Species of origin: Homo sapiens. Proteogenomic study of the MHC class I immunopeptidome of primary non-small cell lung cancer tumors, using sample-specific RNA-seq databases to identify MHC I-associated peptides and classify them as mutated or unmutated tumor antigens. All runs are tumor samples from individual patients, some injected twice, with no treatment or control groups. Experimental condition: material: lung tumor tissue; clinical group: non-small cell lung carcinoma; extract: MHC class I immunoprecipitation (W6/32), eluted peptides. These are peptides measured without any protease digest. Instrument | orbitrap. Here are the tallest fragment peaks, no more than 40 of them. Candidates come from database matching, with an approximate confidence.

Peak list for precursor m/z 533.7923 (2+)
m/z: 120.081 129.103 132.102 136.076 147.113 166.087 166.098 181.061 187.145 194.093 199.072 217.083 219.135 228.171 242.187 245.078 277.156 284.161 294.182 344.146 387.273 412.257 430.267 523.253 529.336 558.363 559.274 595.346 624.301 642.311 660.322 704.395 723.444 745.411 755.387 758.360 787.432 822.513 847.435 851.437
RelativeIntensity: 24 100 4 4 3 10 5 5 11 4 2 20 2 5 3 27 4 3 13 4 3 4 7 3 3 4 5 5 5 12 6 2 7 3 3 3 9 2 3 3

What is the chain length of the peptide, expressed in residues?
9 amino acid residues.

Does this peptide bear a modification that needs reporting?
None to report.

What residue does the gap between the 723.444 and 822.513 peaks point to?
gap=99.069; residue=valine (V); residue mass=99.068

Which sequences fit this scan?
DEVKSTIKF (99%)

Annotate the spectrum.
{"166.087": "y1", "294.182": "y2", "595.346": "y5", "723.444": "y6", "822.513": "y7", "245.078": "b2", "344.146": "b3", "559.274": "b5", "660.322": "b6", "277.156": "y2-NH3", "642.311": "b6-H2O", "217.083": "a2", "228.171": "int(VK)", "242.187": "int(IK)", "430.267": "int(KSTI)", "120.081": "imm(F)"}

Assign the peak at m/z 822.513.
The ion at m/z 822.513 is y7, corresponding to the last 7 residues (VKSTIKF), charge 1+.